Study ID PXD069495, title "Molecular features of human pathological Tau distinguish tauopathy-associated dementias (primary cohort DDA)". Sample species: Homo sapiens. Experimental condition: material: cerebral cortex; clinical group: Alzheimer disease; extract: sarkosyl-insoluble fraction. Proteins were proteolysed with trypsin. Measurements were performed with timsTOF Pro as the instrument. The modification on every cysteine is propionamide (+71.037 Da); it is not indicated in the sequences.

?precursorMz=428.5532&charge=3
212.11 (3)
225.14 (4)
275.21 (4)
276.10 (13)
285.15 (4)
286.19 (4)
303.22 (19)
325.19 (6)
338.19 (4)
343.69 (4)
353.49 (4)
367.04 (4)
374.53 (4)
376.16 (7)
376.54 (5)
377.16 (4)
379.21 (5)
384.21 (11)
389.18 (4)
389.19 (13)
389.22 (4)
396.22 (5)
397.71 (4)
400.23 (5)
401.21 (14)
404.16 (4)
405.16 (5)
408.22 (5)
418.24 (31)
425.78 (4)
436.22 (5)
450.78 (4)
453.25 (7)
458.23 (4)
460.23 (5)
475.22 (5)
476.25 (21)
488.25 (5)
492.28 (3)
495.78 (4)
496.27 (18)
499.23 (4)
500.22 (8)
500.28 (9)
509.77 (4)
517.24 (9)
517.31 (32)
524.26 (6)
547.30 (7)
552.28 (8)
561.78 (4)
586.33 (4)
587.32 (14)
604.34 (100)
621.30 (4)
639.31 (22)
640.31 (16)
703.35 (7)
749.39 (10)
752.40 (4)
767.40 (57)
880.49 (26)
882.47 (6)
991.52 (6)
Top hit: GAM[Oxidation]QLYSVDRK
Conf.: confident
PTMs: oxidation on M3 | Monoisotopic mass: 1282.6340 Da | Precursor mass error: +3.0 ppm | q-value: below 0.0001 | Precursor neutral mass: 1282.638 Da | Order not shown by the fragments: G1-M3, R10-K11
Peak assignments: {"b3": 276.10, "y2-NH3": 286.19, "y2": 303.22, "a4": 376.16, "y6(2+)": 384.21, "y3-H2O": 400.23, "y3-NH3": 401.21, "b4": 404.16, "y3": 418.24, "b5-CH4SO": 453.25, "SVDR internal": 458.23, "y8-NH3(2+)": 496.27, "b5-H2O": 499.23, "b5-NH3": 500.22, "y4-NH3": 500.28, "b5": 517.24, "y4": 517.31, "y5-H2O": 586.33, "y5-NH3": 587.32, "y5": 604.34, "y6-H2O": 749.39, "y6": 767.40, "y7": 880.49, "y8-NH3": 991.52}